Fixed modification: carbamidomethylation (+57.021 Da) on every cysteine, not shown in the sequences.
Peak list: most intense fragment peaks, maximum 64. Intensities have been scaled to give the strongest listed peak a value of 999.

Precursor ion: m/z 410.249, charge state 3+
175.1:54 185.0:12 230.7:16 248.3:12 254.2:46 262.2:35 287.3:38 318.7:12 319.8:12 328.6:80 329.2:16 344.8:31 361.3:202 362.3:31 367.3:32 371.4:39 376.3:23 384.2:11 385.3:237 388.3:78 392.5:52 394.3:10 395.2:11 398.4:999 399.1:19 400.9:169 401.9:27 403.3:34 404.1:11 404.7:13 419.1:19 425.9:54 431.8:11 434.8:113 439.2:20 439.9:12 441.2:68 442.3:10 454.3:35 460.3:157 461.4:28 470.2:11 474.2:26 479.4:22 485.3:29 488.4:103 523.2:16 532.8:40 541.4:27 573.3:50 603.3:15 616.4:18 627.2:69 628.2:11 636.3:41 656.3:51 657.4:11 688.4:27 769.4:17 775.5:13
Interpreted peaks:
m/z 385.3: b7++
m/z 361.3: y3
m/z 460.3: y4
m/z 434.8: b8++
m/z 488.4: y9++
m/z 328.6: b6++
m/z 388.3: y7++
m/z 656.3: b6
m/z 573.3: y5
m/z 254.2: b2
m/z 287.3: y5++
m/z 454.3: b4
m/z 367.3: b3
m/z 344.8: y6++
m/z 362.3: y3 iso1
m/z 485.3: b9++
m/z 461.4: y4 iso1
m/z 541.4: b5
m/z 688.4: y6
m/z 657.4: b6 iso1
Assignment: RPISSDLVTIK [0.99]
Modified residues: none | Molecular formula: C54H97N15O17 | Monoisotopic mass: 1227.7187 Da | Intensity explained: 40% | Backbone bonds with an ion: 8 of 10 | Neutral mass: 1227.725 Da

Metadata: Sample origin: Magallana gigas. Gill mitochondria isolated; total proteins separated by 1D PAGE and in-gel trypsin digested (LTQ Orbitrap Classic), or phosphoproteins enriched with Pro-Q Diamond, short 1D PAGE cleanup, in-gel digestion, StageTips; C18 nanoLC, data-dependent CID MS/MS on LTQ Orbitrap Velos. The sample: material: gill mitochondria; extract: phosphoprotein-enriched mitochondrial proteins. Enzymatic digestion was performed using trypsin. Low-resolution MS/MS; allow 0.5 m/z on fragment masses.